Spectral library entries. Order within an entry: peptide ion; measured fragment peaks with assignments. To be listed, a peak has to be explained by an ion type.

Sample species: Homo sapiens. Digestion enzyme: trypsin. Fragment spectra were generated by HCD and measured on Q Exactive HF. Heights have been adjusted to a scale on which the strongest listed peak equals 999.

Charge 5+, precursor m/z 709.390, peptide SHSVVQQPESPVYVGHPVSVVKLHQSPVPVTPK
244.166 692 y2
296.123 129 internal-PES-H2O
312.131 211 b3
314.134 361 internal-PES
319.667 344 b6(2+)
345.212 175 y3
375.180 127 b7-NH3(2+)
383.697 239 b7(2+)
393.188 329 b4-H2O
411.198 476 b4
510.266 999 b5
541.332 327 y5
620.314 132 b6-H2O
638.325 728 b6
653.341 211 internal-PVYVGH
748.366 133 b7-H2O
749.356 151 b7-NH3
756.765 310 y21(3+)
766.382 834 b7
822.138 660 y23(3+)
824.482 235 y8
851.156 517 y24(3+)
906.542 565 y17(2+)
926.526 715 y26(3+)
975.084 117 y18(2+)
1003.592 345 y19(2+)
1004.087 466 y19(2+)+i
1053.119 232 y20(2+)
1089.604 168 y10
1134.628 211 y21(2+)
Certainty: 99%

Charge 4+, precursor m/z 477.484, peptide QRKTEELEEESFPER
175.119 391 y1
201.110 244 y3(2+)
243.135 60 internal-EL
304.162 126 y2
384.190 55 y3-NH3
401.214 999 y3
498.756 62 b8-H2O(2+)
507.762 100 b8(2+)
548.288 94 y4
563.277 54 b9-H2O(2+)
572.287 161 b9(2+)
635.314 162 y5
636.806 81 b10(2+)
671.317 120 b11-H2O(2+)
680.321 59 b11(2+)
772.394 60 b6
885.483 48 b7
1014.529 52 b8
Certainty: 99%